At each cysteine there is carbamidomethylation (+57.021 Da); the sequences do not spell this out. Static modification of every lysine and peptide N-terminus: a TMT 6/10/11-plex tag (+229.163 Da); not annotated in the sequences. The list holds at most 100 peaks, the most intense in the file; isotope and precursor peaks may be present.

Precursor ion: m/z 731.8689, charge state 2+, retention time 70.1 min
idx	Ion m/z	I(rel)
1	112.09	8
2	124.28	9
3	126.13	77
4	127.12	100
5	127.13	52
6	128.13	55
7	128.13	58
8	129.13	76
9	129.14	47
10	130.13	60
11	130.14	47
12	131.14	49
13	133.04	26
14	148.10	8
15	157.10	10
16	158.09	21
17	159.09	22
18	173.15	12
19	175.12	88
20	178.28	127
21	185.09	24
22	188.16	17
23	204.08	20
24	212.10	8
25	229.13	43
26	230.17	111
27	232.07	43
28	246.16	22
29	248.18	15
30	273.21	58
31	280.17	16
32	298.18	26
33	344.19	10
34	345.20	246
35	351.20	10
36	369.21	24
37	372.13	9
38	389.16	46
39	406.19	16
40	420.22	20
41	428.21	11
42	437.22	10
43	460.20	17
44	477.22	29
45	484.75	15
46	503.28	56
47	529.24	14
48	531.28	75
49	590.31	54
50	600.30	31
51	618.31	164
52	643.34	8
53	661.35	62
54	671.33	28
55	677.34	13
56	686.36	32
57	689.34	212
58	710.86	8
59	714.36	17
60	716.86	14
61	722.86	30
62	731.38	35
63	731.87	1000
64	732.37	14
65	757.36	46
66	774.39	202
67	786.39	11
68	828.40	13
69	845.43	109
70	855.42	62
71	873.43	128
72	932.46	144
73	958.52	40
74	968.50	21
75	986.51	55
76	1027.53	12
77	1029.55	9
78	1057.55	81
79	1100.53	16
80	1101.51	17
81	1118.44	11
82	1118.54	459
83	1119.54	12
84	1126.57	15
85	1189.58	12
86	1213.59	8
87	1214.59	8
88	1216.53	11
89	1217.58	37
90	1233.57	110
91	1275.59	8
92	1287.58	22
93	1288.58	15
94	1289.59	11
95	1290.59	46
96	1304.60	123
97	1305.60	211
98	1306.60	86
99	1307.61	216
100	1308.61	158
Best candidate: DWSAPSLACAR
Confidence: 0.99
Elemental formula: C60[13C]4H100N17[15N]O19S; Calculated mass: 1461.7237 Da; Precursor mass error: -0.3 ppm; Explained intensity: 75%; Cleavages seen: 10 of 10; Peptide ends: one end was not made by the enzyme
Peak identities:
112.09: R-NH3 immonium
126.13: reporter ion
127.12: reporter ion
127.13: reporter ion
128.13: reporter ion
128.13: reporter ion
129.13: reporter ion
129.14: reporter ion
130.13: reporter ion
130.14: reporter ion
131.14: reporter ion
133.04: C(cam) immonium
157.10: internal-PS-CO
158.09: y1-NH3
159.09: W immonium
175.12: y1
185.09: internal-PS
204.08: internal-AC-CO
229.13: y2-NH3
230.17: whole tag
232.07: internal-AC
246.16: y2
280.17: internal-PSL-H2O
298.18: internal-PSL
345.20: b1
369.21: internal-APSL
389.16: y3-NH3
406.19: y3
460.20: y4-NH3
477.22: y4
503.28: a2
529.24: internal-PSLAC
531.28: b2
590.31: y5
600.30: b3-H2O
618.31: b3
661.35: a4
671.33: b4-H2O
677.34: y6
689.34: b4
722.86: p-H2O²⁺
731.87: p²⁺
732.37: p²⁺ 13C
757.36: y7-NH3
774.39: y7
786.39: b5
828.40: y8-NH3
845.43: y8
855.42: b6-H2O
873.43: b6
932.46: y9
958.52: a7
968.50: b7-H2O
986.51: b7
1029.55: a8
1057.55: b8
1100.53: y10-H2O
1101.51: y10-NH3
1118.54: y10
1119.54: y10 13C
1189.58: a9
1217.58: b9

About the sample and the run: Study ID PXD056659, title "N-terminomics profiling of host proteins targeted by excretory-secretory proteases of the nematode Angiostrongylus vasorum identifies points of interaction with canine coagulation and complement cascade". The study covers Canis lupus familiaris and Angiostrongylus vasorum. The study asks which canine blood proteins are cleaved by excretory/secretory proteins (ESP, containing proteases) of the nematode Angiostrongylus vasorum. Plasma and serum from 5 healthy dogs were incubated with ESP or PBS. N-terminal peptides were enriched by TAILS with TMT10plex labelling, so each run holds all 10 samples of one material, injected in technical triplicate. Proteins were proteolysed with trypsin. The instrument was Orbitrap Fusion Lumos, and the fragmentation method was HCD.